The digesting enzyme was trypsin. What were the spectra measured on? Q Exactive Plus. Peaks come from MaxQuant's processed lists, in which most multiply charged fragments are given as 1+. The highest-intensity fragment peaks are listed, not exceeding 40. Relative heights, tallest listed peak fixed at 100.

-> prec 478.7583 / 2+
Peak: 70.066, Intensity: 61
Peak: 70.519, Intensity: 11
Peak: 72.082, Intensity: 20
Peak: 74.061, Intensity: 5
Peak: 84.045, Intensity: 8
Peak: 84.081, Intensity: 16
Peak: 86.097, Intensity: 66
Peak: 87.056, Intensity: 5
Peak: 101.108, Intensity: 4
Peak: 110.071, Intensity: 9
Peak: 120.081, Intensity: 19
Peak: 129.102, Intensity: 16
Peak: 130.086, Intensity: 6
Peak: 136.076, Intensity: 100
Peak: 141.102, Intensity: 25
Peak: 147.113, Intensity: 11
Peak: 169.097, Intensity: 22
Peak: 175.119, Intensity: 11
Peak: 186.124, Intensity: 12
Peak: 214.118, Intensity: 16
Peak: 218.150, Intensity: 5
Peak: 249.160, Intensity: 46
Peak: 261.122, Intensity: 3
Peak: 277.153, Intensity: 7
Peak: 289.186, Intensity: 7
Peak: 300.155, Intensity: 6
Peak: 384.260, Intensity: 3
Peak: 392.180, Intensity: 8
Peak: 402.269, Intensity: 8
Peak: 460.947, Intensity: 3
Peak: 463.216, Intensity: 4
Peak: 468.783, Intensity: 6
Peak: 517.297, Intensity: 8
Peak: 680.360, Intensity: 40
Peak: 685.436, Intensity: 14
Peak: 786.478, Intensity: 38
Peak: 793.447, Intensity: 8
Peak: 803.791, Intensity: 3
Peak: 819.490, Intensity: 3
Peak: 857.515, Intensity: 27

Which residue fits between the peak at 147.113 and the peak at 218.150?
For a gap of 71.037, the match is alanine (A), with residue mass 71.037.

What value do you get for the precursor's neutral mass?
That works out to 955.502 Da: (m/z − 1.00728) × 2.

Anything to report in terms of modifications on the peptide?
No reportable modification.

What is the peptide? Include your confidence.
  YLYDIAAK | very high, 99%

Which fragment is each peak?
84.081 (Imm-K-NH3); 86.097 (Imm-L/I); 101.108 (Imm-K); 129.102 (y1-H2O+); 130.086 (y1-NH3+); 136.076 (Imm-Y); 147.113 (y1+); 218.150 (y2+); 249.160 (a2+); 277.153 (b2+); 289.186 (y3+); 300.155 (int. DIA); 384.260 (y4-H2O+); 392.180 (int. LYD); 402.269 (y4+); 463.216 (int. YDIA); 517.297 (y5+); 680.360 (y6+); 793.447 (y7+)

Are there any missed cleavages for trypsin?
No missed cleavages.

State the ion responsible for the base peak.
The peak at m/z 136.076 is the ion Imm-Y, which here means the immonium ion of tyrosine.